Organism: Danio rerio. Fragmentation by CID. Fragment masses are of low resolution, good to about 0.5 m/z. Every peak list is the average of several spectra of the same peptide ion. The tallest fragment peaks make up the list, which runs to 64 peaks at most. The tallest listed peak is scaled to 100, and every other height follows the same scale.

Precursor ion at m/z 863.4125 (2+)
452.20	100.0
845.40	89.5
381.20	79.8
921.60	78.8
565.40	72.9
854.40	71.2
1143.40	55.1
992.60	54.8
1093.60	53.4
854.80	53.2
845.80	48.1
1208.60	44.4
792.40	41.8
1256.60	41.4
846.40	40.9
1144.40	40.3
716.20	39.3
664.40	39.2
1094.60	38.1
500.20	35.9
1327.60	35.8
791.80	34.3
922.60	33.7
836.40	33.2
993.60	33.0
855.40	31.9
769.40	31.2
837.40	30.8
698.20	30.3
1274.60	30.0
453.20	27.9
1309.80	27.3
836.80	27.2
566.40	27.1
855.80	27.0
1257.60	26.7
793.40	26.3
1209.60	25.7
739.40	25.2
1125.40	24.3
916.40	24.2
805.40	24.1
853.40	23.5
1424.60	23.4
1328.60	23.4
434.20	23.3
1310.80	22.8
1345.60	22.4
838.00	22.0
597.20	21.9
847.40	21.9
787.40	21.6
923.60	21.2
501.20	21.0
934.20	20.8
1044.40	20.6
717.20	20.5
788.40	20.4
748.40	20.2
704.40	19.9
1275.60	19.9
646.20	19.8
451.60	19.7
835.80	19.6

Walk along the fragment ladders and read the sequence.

Neutral mass 1724.810 Da (precursor m/z 863.4125, 2+).

y ladder (C-terminus first), start = water + proton (19.018):
y(n) 381.20: +362.18 = residues not identified by this step
y(n) 452.20: +71.00 = A
y(n) 565.40: +113.20 = L/I
y(n) 664.40: +99.00 = V
y(n) 792.40: +128.00 = K/Q
y(n) 921.60: +129.20 = E
y(n) 992.60: +71.00 = A
y(n) 1093.60: +101.00 = T
y(n) 1208.60: +115.00 = D
y(n) 1309.80: +101.20 = T
y(n) 1424.60: +114.80 = D
Last y ion to whole peptide (MH+): 301.22 = a mass that would fit D + W

b series, reading in from the N-terminus, initial value a proton (1.007):
b(n) 805.40: +804.39 = residues not identified by this step
b(n) 1274.60: +469.20 = residues not identified by this step
b(n) 1345.60: +71.00 = A
Going from the last b ion to the whole peptide (MH+ minus water): 362.21 = residues not identified by this step

The steps fix <301.22>DTDTAE(K/Q)VLA<362.18>, where a mass stands for residues that they leave open. Leu and Ile weigh the same, so both are written L.

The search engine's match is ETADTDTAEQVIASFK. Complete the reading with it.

The gap of 301.22 is ETA, calculated 301.127.
The gap of 362.18 is SFK, calculated 362.195.
Total: 1724.810 Da calculated, 1724.810 Da from the precursor.

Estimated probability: 99%
Labelled peaks: 381.20: y3, 434.20: y4-18, 452.20: y4, 453.20: y4 iso1, 500.20: b5-18, 565.40: y5, 566.40: y5 iso1, 664.40: y6, 716.20: b7-18, 717.20: b7-18 iso1, 739.40: y14-18^2, 748.40: y14^2, 787.40: b8-18, 792.40: y7, 793.40: y7 iso1, 805.40: b8, 854.40: precursor-18^2, 916.40: b9-18, 921.60: y8, 922.60: y8 iso1, 992.60: y9, 993.60: y9 iso1, 1044.40: b10-18, 1093.60: y10, 1094.60: y10 iso1, 1208.60: y11, 1209.60: y11 iso1, 1256.60: b12-18, 1257.60: b12-18 iso1, 1274.60: b12, 1275.60: b12 iso1, 1309.80: y12, 1310.80: y12 iso1, 1327.60: b13-18, 1345.60: b13, 1424.60: y13